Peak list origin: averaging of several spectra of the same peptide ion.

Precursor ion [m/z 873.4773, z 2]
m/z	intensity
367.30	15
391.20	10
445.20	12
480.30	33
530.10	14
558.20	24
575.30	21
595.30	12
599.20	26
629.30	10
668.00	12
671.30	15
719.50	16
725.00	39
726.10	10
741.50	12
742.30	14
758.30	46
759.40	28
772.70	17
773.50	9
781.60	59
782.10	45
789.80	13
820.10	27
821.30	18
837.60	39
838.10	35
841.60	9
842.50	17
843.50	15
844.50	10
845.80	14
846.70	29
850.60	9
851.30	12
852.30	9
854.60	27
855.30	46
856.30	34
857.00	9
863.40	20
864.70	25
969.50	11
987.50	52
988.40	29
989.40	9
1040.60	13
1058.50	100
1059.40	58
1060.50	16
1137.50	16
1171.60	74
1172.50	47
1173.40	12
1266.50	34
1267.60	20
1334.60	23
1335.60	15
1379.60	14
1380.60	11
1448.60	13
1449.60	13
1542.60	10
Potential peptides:
1) AILNYIATKYDLYGK - high
Modifications: none; Elemental formula: C83H128N18O23; Theoretical neutral mass: 1744.9400 Da; Intensity explained: 58%; Bond coverage: 11 of 14
Matched peaks: [(367.30, "y3"), (480.30, "y4"), (558.20, "b5-NH3"), (575.30, "b5"), (595.30, "y5"), (668.00, "y11²⁺"), (671.30, "b6-NH3"), (725.00, "y12²⁺"), (742.30, "b7-NH3"), (758.30, "y6"), (781.60, "y13²⁺"), (838.10, "y14²⁺"), (842.50, "b8-H2O"), (864.70, "p-H2O²⁺"), (969.50, "y8-H2O"), (987.50, "y8"), (988.40, "y8 isotope"), (1058.50, "y9"), (1059.40, "y9 isotope"), (1171.60, "y10"), (1172.50, "y10 isotope"), (1266.50, "b11"), (1267.60, "b11 isotope"), (1334.60, "y11"), (1335.60, "y11 isotope"), (1379.60, "b12"), (1380.60, "b12 isotope"), (1448.60, "y12"), (1449.60, "y12 isotope")]

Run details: Taxonomy: Rattus norvegicus. Dissociation method: CID. Fragments were measured at unit resolution, so match them within 0.5 m/z.